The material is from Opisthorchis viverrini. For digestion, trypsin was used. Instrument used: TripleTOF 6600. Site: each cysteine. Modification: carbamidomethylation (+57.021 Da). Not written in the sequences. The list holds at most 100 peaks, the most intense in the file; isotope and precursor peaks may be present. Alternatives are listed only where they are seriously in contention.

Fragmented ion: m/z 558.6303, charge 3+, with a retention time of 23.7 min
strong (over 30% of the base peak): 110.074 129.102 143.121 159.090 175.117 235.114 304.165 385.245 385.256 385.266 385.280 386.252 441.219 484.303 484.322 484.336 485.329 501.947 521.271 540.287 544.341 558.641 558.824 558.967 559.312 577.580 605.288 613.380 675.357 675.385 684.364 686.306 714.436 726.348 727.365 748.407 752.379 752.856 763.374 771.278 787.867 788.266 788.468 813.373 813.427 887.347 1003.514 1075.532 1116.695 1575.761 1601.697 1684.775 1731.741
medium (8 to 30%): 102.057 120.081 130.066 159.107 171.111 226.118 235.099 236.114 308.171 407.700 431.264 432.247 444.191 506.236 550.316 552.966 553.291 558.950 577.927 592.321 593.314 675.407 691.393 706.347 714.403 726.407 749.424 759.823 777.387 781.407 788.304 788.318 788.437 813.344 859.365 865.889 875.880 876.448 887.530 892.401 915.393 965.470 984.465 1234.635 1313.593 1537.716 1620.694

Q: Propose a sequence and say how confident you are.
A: IGHGVQVGLSWVHER [confident, 99%]

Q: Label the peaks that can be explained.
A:
ion	m/z
y1	175.117
y2	304.165
y3	441.219
y4	540.287
y13(2+)	752.379
b2	171.111
b3	308.171
b6	592.321
b7	691.393
b8	748.407
y12-17(2+)	675.357
a2	143.121
precursor-17(3+)	552.966
immonium H	110.074
immonium W	159.090

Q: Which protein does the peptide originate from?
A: Uncharacterized protein (T265_03260, A0A075A416), residues 15 to 29 (other genes whose proteins hold it: 2).

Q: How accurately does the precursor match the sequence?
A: Error in ppm: -6.4 (calculated m/z 558.6339).